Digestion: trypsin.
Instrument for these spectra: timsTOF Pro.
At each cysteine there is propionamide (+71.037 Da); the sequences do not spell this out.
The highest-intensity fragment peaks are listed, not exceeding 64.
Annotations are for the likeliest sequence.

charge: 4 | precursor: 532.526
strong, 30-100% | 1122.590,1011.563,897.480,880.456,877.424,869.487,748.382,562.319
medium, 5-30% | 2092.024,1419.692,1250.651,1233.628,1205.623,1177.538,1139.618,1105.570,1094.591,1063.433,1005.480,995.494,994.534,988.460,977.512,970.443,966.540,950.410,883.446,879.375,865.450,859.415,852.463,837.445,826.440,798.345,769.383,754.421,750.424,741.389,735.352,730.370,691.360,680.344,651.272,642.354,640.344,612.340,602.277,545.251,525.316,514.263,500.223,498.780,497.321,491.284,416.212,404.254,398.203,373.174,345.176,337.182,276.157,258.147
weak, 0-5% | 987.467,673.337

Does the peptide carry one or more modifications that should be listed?
No, none to report.

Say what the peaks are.
258.147: b(2); 276.157: y(2); 337.182: y(6)-H2O++; 345.176: a(3); 373.174: b(3); 404.254: y(3); 416.212: internal-EASK; 491.284: y(4); 514.263: internal-EDLR; 562.319: y(5); 642.354: b(5); 691.360: y(6); 730.370: y(7)-H2O; 748.382: y(7); 826.440: b(7); 859.415: y(8)-H2O; 869.487: a(8); 877.424: y(8); 880.456: b(8)-NH3; 897.480: b(8); 966.540: a(9); 977.512: b(9)-NH3; 987.467: y(9)-H2O; 988.460: y(9)-NH3; 994.534: b(9); 1005.480: y(9); 1094.591: a(10); 1105.570: b(10)-NH3; 1122.590: b(10); 1233.628: b(11)-NH3; 1250.651: b(11); 1419.692: b(13)-NH3

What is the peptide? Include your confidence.
1. KEDLRPSAPQQEGEASKEK (confidence 99%)

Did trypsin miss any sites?
Missed after K1 and K17; count 2.